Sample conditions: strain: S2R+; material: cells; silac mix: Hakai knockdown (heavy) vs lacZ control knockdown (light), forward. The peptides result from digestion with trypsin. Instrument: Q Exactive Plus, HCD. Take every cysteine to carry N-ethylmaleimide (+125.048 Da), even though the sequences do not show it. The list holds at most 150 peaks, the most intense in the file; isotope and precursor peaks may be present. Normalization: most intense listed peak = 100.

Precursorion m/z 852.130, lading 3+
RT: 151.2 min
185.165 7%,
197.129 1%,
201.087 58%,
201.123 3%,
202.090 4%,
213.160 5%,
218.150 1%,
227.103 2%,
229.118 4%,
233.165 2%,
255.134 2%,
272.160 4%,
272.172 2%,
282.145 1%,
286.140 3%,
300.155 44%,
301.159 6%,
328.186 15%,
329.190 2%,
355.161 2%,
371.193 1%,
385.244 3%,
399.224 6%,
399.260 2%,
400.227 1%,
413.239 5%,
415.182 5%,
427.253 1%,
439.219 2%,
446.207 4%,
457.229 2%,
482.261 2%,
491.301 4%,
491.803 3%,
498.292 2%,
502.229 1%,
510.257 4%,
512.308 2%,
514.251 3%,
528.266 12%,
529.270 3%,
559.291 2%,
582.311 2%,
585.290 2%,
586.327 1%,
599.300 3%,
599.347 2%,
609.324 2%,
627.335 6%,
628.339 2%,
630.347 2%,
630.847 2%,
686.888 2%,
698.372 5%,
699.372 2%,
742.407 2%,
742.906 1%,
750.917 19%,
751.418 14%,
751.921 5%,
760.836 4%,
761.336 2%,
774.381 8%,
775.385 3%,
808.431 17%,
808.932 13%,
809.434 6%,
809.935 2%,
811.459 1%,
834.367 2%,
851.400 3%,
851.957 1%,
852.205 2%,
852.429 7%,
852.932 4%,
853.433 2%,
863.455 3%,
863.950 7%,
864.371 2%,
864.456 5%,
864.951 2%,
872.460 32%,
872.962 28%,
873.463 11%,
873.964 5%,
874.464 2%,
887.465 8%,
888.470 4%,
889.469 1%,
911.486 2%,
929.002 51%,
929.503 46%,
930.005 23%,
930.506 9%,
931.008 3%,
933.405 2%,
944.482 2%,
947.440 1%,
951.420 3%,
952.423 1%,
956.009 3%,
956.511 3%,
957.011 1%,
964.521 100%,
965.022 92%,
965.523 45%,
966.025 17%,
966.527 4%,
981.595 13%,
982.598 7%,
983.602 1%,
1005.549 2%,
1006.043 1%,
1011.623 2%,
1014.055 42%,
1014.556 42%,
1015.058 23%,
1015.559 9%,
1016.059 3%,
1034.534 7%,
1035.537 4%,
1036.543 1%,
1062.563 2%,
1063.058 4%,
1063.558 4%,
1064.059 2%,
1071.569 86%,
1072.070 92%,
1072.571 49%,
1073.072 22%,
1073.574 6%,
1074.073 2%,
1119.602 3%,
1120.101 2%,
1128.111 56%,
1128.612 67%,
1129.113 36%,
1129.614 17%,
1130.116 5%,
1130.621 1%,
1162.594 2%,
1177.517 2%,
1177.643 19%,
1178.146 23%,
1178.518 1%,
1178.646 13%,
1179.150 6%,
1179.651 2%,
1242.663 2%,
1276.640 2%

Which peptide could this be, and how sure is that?
AEVLDVALQDQIYDQLAQLRPR
Reliability: near certain

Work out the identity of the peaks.
y16++ = 964.521, y16++ 13C = 965.022, y18++ 13C = 1072.070, y18++ = 1071.569, y19++ 13C = 1128.612, b2+ = 201.087, y19++ = 1128.111, y15++ = 929.002, y18++ 13C2 = 1072.571, y15++ 13C = 929.503, y16++ 13C2 = 965.523, b3+ = 300.155, y17++ = 1014.055, y17++ 13C = 1014.556, y19++ 13C2 = 1129.113, y14++ = 872.460, y14++ 13C = 872.962, y17++ 13C2 = 1015.058, y20++ 13C = 1178.146, y15++ 13C2 = 930.005, y18++ 13C3 = 1073.072, y20++ = 1177.643, y12++ = 750.917, y16++ 13C3 = 966.025, y13++ = 808.431, y19++ 13C3 = 1129.614, internal VLD = 328.186, y12++ 13C = 751.418, y20++ 13C2 = 1178.646, y8+ = 981.595, y13++ 13C = 808.932, b5+ = 528.266, y14++ 13C2 = 873.463, y17++ 13C3 = 1015.559, y15++ 13C3 = 930.506, y8+ 13C = 982.598, y14-NH3++ = 863.950, internal VL-CO = 185.165, y13++ 13C2 = 809.434, y20++ 13C3 = 1179.150, b6+ = 627.335, b3+ 13C = 301.159, internal LDVA = 399.224, y14++ 13C3 = 873.964, b4+ = 413.239, y12++ 13C2 = 751.921, b7+ = 698.372, internal VL = 213.160, y14-NH3++ 13C = 864.456, b5-H2O+ = 510.257, b2+ 13C = 202.090, y18-NH3++ 13C = 1063.558, y18-NH3++ = 1063.058, y8++ = 491.301, a3+ = 272.160, internal EV = 229.118, y16-NH3++ = 956.009, b5+ 13C = 529.270, y14-H2O++ = 863.455, internal DVA = 286.140, a4+ = 385.244, internal EV-CO = 201.123, y19-NH3++ = 1119.602, y8++ 13C = 491.803, y16-NH3++ 13C = 956.511, y2+ = 272.172, y12-NH3++ = 742.407, y10++ = 630.347, y14-NH3++ 13C2 = 864.951, b6+ 13C = 628.339, internal VLD 13C = 329.190, y18-H2O++ = 1062.563, y18-NH3++ 13C2 = 1064.059, y11++ = 686.888, y19-NH3++ 13C = 1120.101, b7+ 13C = 699.372, y17-NH3++ = 1005.549, b6-H2O+ = 609.324, y10-NH3+ = 1242.663, internal EVLD = 457.229, y13++ 13C3 = 809.935, y10++ 13C = 630.847, y16-NH3++ 13C2 = 957.011, b8+ = 811.459, b3-H2O+ = 282.145, y8+ 13C2 = 983.602, y17-NH3++ 13C = 1006.043, y12-NH3++ 13C = 742.906, internal LDVA 13C = 400.227, internal VLDV = 427.253